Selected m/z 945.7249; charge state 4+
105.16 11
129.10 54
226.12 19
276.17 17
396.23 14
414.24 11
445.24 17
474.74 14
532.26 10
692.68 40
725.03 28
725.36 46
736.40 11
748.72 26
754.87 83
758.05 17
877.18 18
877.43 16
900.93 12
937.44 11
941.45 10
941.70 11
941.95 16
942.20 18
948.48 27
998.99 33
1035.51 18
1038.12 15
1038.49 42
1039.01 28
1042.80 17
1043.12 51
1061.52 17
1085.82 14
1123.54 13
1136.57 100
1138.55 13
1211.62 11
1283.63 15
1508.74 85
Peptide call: KFPPQQQQTQPGKEHAMNPVPQFTSPDYKPSNK [0.90]
Chemical formula: C168H255N47O51S
Calculated monoisotopic mass: 3778.8526 Da
Precursor mass error: +4.7 ppm
Cleavages seen: 11 of 32
Observed mass: 3778.870 Da
Annotation: y1-H2O = 129.10, int PQ = 226.12, b2 = 276.17, y4 = 445.24, y8 2+ = 474.74, b18 3+ = 692.68, b19 3+ = 725.03, b19 3+ isotope = 725.36, y6 = 736.40, y13 2+ = 754.87, b20 3+ = 758.05, y8 = 948.48, y9 = 1035.51, y28 3+ = 1061.52, b10 = 1211.62, y11 = 1283.63, y13 = 1508.74

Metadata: The sample: material: tempeh; extract: SDS lysate, S-Trap tryptic peptides. Protease for the digest: trypsin. Instrument and fragmentation method: Orbitrap Exploris 480, HCD.